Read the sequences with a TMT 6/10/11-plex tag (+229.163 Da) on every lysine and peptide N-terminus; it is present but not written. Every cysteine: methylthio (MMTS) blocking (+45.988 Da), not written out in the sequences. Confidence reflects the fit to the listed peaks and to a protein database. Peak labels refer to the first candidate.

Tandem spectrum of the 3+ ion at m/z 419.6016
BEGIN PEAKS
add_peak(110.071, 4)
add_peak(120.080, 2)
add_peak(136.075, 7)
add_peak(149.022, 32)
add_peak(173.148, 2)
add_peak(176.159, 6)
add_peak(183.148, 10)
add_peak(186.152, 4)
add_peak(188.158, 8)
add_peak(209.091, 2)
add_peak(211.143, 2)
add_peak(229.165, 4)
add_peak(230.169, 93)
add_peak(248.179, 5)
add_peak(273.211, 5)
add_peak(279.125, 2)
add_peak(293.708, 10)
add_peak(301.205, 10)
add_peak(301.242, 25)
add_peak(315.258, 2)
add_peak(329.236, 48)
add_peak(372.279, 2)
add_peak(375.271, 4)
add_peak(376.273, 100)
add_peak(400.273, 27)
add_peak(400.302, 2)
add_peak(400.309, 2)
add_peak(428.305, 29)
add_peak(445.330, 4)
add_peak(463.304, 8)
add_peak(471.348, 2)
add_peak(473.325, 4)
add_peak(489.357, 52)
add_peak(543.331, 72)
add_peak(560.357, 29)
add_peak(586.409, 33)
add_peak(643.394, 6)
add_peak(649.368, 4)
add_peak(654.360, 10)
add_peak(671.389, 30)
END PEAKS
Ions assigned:
| m/z | ion |
|---|---|
| 376.273 | y1+ +K |
| 489.357 | y2+ +L |
| 586.409 | y3+ +P |
| 293.708 | y3++ |
| 329.236 | b1+ +V |
| 428.305 | b2+ +V |
| 543.331 | b3+ +D |
| 671.389 | b4+ +Q |
| 471.348 | y2-H2O+ |
| 654.360 | b4-NH3+ |
| 301.242 | a1+ |
| 400.309 | a2+ |
| 643.394 | a4+ |
| 183.148 | internal PL-CO |
| 211.143 | internal PL |
| 230.169 | cleaved tag |
Plausible peptides: {"VVDQPLK": 0.98}
Share of listed intensity explained: 74%
Bond coverage: 6 of 6
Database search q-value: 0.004
Measured neutral mass: 1255.783 Da
Stretches of unproven order: none

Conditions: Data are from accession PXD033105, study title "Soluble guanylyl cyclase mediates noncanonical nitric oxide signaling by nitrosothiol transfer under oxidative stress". Species in the dataset: Mus musculus and Rattus norvegicus. Enzymatic digestion was performed using trypsin. The experiment used Q Exactive HF as its mass spectrometer.